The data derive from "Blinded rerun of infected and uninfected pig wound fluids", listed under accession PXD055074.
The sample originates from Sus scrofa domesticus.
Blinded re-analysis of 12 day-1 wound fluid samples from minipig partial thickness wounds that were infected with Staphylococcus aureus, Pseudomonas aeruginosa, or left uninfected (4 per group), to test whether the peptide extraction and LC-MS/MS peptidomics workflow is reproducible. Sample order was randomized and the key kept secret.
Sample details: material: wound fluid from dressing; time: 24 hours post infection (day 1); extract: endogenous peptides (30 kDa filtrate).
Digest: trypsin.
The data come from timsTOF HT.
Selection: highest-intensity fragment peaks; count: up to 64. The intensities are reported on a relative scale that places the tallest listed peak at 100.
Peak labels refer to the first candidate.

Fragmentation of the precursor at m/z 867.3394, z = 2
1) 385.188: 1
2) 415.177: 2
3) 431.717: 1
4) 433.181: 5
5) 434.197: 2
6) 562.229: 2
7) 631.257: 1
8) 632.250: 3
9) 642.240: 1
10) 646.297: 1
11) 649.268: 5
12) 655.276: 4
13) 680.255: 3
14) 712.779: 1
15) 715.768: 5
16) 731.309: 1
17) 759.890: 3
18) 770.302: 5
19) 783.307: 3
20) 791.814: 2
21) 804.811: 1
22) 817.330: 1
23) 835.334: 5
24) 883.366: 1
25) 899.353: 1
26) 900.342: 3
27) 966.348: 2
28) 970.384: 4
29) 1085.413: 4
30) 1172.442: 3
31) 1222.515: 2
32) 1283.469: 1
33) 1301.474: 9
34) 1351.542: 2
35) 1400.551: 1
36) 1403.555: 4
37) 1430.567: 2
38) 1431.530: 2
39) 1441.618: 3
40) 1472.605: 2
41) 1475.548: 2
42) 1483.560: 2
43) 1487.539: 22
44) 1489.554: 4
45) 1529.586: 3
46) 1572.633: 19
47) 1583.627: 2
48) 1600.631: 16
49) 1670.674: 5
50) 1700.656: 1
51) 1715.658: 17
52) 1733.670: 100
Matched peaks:
y5 562.229
y6 +S 649.268
y8 +AD 835.334
y13 1483.560
b5 655.276
b6 +D 770.302
b7 +E 899.353
b8 +A 970.384
b9 +D 1085.413
b10 +S 1172.442
b11 +E 1301.474
b12++ +E 715.768
b13 +G 1487.539
b14 +L 1600.631
y4-H2O 415.177
y6-H2O 631.257
y8-H2O 817.330
b11-H2O 1283.469
b11-H2O++ 642.240
b14-H2O++ 791.814
a14 1572.633
precursor 1733.670
Proposed peptide: SYKM(+15.99)EDEADSEEGLD, 99%
Monoisotopic mass: 1732.6622 Da
Precursor mass error: +1.2 ppm
Share of listed intensity explained: 73%
Cleavages seen: 11 of 14
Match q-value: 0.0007
Observed mass: 1732.664 Da
Order taken from the database: S1-Y2, K3-E5